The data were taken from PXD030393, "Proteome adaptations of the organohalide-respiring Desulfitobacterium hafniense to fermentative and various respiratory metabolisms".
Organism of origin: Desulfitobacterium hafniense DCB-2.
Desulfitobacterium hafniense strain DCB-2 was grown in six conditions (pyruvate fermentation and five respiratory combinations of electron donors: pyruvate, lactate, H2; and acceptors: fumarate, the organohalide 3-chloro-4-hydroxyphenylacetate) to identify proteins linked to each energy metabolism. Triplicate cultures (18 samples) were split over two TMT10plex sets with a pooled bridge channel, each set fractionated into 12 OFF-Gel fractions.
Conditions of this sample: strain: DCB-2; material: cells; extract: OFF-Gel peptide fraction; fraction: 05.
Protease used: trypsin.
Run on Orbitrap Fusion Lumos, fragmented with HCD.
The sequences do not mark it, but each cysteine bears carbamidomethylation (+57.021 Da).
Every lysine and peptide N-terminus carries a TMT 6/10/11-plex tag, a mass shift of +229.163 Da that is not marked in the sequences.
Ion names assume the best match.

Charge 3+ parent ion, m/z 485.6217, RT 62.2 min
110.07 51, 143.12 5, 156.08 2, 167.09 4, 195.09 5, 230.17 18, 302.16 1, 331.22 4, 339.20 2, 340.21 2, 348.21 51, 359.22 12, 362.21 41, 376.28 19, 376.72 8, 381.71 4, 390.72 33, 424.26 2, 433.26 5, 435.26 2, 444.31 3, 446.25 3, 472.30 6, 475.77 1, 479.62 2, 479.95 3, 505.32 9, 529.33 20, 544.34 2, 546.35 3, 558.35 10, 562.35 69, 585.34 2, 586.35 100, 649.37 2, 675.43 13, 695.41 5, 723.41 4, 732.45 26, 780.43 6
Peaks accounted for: 110.07 = imm(H) | 167.09 = int. GH-CO | 195.09 = int. GH | 230.17 = cleaved tag | 331.22 = a1 | 359.22 = b1 | 362.21 = b5++ | 376.28 = y1 | 381.71 = b6-H2O++ | 390.72 = b6++ | 435.26 = y6++ | 444.31 = a2 | 472.30 = b2 | 475.77 = b8++ | 479.62 = precursor-H2O+++ | 479.95 = precursor-H2O+++ isotope | 505.32 = y2 | 529.33 = b3 | 544.34 = y3-H2O | 558.35 = a4 | 562.35 = y3 | 586.35 = b4 | 675.43 = y4 | 695.41 = a5 | 723.41 = b5 | 732.45 = y5 | 780.43 = b6
Candidate: EIGGHGIGEK
ID confidence: 0.99
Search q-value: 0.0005
Taxon: Desulfitobacterium hafniense
Observed mass: 1453.843 Da
Residues whose order the peaks leave open: none